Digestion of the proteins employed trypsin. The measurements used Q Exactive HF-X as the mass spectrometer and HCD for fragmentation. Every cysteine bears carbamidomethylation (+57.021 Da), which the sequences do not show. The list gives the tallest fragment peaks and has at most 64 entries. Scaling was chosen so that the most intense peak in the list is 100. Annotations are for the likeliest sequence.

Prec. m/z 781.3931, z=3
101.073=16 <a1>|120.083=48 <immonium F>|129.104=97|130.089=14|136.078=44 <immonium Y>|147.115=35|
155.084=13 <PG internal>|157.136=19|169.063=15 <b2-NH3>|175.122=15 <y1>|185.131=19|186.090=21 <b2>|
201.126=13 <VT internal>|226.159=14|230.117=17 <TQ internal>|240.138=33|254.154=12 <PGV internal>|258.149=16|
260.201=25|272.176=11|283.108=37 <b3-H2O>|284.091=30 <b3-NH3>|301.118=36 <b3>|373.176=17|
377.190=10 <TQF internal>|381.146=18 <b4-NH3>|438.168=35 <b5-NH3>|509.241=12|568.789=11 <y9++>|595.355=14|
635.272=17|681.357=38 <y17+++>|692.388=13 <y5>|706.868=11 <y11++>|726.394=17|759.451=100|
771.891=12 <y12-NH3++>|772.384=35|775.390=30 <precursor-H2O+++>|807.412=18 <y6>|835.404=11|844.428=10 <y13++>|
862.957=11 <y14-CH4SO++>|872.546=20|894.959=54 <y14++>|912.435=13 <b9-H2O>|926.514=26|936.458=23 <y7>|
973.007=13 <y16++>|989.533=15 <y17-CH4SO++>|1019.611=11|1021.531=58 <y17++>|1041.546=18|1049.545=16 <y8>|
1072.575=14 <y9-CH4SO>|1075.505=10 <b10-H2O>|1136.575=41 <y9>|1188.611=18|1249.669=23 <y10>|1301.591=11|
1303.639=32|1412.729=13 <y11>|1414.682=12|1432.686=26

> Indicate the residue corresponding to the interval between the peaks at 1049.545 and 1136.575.
A residue mass of 87.032, that of serine (S), matches the observed gap of 87.030.

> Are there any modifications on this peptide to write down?
Yes. On the peptide: oxidation on M18.

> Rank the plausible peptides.
1. QGDPGVTQFYLSLEDELM(ox)KR (0.99)
Probably mixed in: KEDFDSLMTSFLK, charge 2, m/z 780.90; its peaks: y1 147.115, b2 258.149, y2 260.201, b3 373.176, y5 595.355, b5 635.272, y6 726.394, y8 926.514, y9 1041.546, y10 1188.611, b11 1301.591, y11 1303.639, b12 1414.682, y12 1432.686